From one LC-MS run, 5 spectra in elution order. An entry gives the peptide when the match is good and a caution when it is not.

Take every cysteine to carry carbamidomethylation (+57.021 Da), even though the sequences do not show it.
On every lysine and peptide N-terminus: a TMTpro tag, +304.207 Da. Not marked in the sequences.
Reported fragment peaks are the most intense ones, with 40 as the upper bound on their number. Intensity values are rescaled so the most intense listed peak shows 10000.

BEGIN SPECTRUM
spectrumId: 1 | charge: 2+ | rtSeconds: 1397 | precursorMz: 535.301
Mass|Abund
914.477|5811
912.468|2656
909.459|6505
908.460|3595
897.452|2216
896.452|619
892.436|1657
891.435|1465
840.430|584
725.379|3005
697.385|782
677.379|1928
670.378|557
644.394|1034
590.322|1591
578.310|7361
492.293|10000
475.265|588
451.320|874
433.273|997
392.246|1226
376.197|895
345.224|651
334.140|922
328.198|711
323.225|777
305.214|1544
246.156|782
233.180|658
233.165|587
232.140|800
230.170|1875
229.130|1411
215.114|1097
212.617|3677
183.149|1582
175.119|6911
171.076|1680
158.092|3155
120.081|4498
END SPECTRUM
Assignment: SADFLGR
Confidence: likely, 80%
Competing matches: another sequence or form (long shot, 20%)
Fragment assignments: 175.119 y1; 232.140 y2; 345.224 y3; 492.293 y4; 392.246 b1; 578.310 b3; 725.379 b4; 158.092 y1-NH3; 215.114 y2-NH3; 328.198 y3-NH3; 475.265 y4-NH3; 697.385 a4; 334.140 internal ADF; 120.081 F immonium; 305.214 cleaved tag

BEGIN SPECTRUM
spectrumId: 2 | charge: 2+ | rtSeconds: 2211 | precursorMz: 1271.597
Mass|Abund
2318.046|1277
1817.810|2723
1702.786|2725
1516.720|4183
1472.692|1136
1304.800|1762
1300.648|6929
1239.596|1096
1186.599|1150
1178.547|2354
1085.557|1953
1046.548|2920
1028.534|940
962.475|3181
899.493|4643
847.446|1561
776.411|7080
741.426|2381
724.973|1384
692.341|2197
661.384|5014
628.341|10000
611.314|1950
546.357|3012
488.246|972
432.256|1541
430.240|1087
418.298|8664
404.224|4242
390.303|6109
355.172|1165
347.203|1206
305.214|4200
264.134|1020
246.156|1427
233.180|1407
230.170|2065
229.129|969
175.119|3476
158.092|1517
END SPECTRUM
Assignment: LQDDADTDNTGESALPTM[Oxidation]TAR
Confidence: near certain, 99%
Bond coverage: 11 of 20
Fragment assignments: 175.119 y1; 246.156 y2; 347.203 y3; 692.341 y6; 418.298 b1; 546.357 b2; 661.384 b3; 776.411 b4; 847.446 b5; 962.475 b6; 1178.547 b8; 158.092 y1-NH3; 229.129 y2-NH3; 430.240 y4-CH4SO; 628.341 y6-CH4SO; 741.426 y7-CH4SO; 899.493 y9-CH4SO; 1028.534 y10-CH4SO; 1085.557 y11-CH4SO; 1186.599 y12-CH4SO; 1300.648 y13-CH4SO; 1516.720 y15-CH4SO; 1702.786 y17-CH4SO; 1817.810 y18-CH4SO; 390.303 a1; 1239.596 precursor-CH4SO++; 305.214 cleaved tag

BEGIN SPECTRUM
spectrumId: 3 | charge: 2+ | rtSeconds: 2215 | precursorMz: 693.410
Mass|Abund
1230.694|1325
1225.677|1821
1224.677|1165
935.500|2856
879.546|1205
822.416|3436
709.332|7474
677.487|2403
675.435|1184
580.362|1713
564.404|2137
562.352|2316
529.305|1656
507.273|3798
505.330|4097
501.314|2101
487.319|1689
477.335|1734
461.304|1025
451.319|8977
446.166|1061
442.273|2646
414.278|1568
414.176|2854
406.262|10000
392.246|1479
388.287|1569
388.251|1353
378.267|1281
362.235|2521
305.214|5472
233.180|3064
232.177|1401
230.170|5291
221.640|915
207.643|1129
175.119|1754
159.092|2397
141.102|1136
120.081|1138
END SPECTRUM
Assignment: SDSDLLK
Confidence: likely, 65%
Competing matches: another sequence or form (long shot, 35%)
Fragment assignments: 451.319 y1; 564.404 y2; 677.487 y3; 879.546 y5; 392.246 b1; 507.273 b2; 709.332 b4; 822.416 b5; 935.500 b6; 388.251 y4-NH3++; 305.214 cleaved tag

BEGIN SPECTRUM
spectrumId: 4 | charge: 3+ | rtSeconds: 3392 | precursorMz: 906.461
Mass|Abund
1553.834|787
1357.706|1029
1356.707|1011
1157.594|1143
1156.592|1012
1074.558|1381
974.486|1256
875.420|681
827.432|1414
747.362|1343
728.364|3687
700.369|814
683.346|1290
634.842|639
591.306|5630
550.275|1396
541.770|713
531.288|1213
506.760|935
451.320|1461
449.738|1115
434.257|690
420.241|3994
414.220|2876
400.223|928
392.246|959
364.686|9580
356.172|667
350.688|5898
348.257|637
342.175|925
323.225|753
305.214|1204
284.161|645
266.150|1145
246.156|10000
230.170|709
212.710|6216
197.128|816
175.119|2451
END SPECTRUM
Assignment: DGNHGNQAKNSGPAETGDLAR
Confidence: likely, 70%
Competing matches: another sequence or form (long shot, 30%)
Fragment assignments: 175.119 y1; 246.156 y2; 531.288 y5; 266.150 y5++; 420.241 b1; 591.306 b3; 728.364 b4; 364.686 b4++; 356.172 b4-NH3++; 392.246 a1; 700.369 a4; 305.214 cleaved tag

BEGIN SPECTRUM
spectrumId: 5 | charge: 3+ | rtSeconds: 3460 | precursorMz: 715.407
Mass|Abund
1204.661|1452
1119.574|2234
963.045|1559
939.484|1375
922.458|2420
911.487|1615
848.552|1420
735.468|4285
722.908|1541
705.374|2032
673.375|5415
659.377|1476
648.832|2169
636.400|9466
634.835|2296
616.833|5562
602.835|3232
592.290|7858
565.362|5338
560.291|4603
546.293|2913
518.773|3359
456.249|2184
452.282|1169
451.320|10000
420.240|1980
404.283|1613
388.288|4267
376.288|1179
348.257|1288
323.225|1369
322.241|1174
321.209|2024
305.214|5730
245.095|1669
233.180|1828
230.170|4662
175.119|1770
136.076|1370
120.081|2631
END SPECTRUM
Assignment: DRESFPM[Oxidation]ILVANK
Confidence: near certain, 99%
Bond coverage: 9 of 12
Fragment assignments: 451.320 y1; 565.362 y2; 636.400 y3; 735.468 y4; 848.552 y5; 420.240 b1; 939.484 b5; 518.773 b6++; 592.290 b7++; 648.832 b8++; 922.458 b5-NH3; 1119.574 b7-CH4SO; 911.487 a5; 245.095 internal PM[Oxidation]; 120.081 F immonium; 305.214 cleaved tag

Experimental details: Sample source (organism): Rattus norvegicus. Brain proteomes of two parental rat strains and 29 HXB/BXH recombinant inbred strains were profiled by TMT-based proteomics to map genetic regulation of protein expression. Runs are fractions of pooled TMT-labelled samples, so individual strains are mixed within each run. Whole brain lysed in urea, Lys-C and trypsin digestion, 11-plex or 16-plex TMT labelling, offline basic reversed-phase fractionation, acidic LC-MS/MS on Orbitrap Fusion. Sample conditions: material: whole brain. The proteins were cleaved with trypsin. Spectra from Orbitrap Fusion, fragmentation method HCD.